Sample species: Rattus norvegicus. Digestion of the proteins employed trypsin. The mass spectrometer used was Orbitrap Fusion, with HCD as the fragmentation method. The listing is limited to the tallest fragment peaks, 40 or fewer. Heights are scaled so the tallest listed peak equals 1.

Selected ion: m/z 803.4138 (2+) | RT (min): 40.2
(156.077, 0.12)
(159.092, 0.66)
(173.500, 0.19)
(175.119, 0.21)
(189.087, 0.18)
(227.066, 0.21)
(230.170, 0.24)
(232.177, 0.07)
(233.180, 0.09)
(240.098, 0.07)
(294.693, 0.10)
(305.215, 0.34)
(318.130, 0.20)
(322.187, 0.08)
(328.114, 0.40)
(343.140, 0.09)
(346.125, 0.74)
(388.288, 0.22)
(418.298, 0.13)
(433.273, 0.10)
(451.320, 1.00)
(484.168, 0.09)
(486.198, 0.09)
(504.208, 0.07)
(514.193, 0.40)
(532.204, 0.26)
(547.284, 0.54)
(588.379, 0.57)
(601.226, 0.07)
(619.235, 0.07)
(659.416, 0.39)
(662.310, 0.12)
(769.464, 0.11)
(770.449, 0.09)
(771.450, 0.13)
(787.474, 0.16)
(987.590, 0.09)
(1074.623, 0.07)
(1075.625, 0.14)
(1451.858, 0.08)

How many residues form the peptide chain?
It has 11 residues.

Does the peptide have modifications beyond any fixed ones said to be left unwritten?
Yes, this peptide has acetylation on the N-terminus and a TMTpro tag on K11.

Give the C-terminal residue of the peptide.
Lysine [K].

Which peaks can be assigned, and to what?
451.320	y1 +K(+304.21)
588.379	y2 +H
659.416	y3 +A
787.474	y4 +Q
987.590	y6 +SI
1074.623	y7 +S
346.125	b3 +(+42.01)-SDT
532.204	b4 +W
619.235	b5 +S
769.464	y4-H2O
770.449	y4-NH3
227.066	b2-H2O
328.114	b3-H2O
514.193	b4-H2O
601.226	b5-H2O
318.130	a3
504.208	a4
159.092	imm(W)
305.215	tag ion

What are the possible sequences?
(+42.01)-SDTWSSIQAHK(+304.21) (confident)

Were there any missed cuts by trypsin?
The peptide contains none.

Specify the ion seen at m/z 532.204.
At m/z 532.204 the ion is b4, which denotes the first 4 residues (SDTW), charge 1+.